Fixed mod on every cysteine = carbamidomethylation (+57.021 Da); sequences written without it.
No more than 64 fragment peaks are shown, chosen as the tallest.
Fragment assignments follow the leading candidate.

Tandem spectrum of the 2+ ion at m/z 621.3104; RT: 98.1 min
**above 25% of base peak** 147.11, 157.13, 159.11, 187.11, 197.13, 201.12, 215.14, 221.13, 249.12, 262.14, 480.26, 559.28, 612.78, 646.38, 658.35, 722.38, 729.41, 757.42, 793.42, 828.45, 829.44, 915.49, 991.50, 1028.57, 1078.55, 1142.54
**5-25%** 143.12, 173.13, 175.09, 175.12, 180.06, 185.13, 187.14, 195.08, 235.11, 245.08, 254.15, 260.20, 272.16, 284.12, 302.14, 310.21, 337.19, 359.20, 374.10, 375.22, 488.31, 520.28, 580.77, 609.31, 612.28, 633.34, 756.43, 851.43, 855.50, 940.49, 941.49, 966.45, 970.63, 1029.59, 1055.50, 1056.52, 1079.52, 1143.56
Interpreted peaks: 147.11 -> y1 +K; 262.14 -> y2 +D; 375.22 -> y3 +L; 488.31 -> y4 +L; 646.38 -> y6 +SA; 793.42 -> y7 +M(ox); 940.49 -> y8 +F; 1055.50 -> y9 +D; 1142.54 -> y10 +S; 187.11 -> b2 +VS; 302.14 -> b3 +D; 729.41 -> y7-CH4SO; 1078.55 -> y10-CH4SO; 284.12 -> b3-H2O; 159.11 -> a2; 254.15 -> internal SAL-H2O; 272.16 -> internal SAL
Rank 1: VSDFM(ox)SALLDK [99%]
Modified residues: oxidation on M5; Calculated monoisotopic mass: 1240.6009 Da; Precursor mass error: +4.3 ppm; Share of listed intensity explained: 25%; Bonds covered: 9 of 10; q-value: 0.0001; Source protein: Schlafen group 3-like DNA/RNA helicase domain-containing protein (Bd2676, Q6MJU2); Location: 458-468; Taxon: Bdellovibrio bacteriovorus; Precursor neutral mass: 1240.606 Da
Likely co-fragmented peptide: LTLSAVVAESPR, charge 2, m/z 621.86; its peaks: 175.12 -> y1; 215.14 -> b2; 359.20 -> y3; 559.28 -> y5; 658.35 -> y6; 757.42 -> y7; 828.45 -> y8; 915.49 -> y9; 1028.57 -> y10

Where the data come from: Experimental condition: organism: Bdellovibrio bacteriovorus; material: cells; extract: whole cell extract; method: Q Exactive, HCD, 120 min gradient. Proteins were digested with trypsin. The peptide ions were fragmented by HCD.